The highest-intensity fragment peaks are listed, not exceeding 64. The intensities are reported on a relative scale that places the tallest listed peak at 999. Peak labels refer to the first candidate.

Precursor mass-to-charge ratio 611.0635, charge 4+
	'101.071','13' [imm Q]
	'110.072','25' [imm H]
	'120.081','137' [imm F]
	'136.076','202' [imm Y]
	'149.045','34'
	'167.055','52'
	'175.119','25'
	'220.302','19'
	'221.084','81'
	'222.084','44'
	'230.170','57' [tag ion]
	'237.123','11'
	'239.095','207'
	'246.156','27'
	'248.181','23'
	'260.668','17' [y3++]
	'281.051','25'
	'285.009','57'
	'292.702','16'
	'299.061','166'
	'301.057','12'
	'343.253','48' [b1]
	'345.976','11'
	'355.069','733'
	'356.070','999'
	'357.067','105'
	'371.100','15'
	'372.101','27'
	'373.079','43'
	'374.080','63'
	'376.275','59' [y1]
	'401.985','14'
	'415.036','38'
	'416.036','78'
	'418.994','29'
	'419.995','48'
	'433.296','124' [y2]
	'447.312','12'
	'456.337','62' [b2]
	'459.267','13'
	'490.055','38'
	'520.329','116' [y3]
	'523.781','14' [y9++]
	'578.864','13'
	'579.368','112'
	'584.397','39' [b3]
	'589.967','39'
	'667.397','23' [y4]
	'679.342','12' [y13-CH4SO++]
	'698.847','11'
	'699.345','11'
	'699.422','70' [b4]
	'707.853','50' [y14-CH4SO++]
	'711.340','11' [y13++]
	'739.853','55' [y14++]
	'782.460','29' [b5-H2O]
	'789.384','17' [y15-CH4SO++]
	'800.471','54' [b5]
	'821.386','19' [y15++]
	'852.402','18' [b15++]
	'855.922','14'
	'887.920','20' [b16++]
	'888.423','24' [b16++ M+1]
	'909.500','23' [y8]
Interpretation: (+229.16)-IIQDTYGGM(+15.99)GNHGGGAFSGK(+229.16), near certain, 99%
PTMs: a TMT 6/10/11-plex tag on the N-terminus, oxidation on M9 and a TMT 6/10/11-plex tag on K20 | Chemical formula: C100[13C]8H167N27[15N]2O33S | Share of listed intensity explained: 29% | Cleavages seen: 14 of 19 | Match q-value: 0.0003 | Protein: S-adenosylmethionine synthase (metK, A0A6P1ZJX8) | Location: 251-270 | Residues whose order the peaks leave open: G8-N11

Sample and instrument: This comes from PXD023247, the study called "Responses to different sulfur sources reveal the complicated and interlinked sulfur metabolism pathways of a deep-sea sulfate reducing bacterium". The material is from Oceanidesulfovibrio marinus. Sample details: run type: fraction series; strain: CS1; material: cells. The digestion used trypsin. Fragmentation: HCD; instrument: Q Exactive Plus.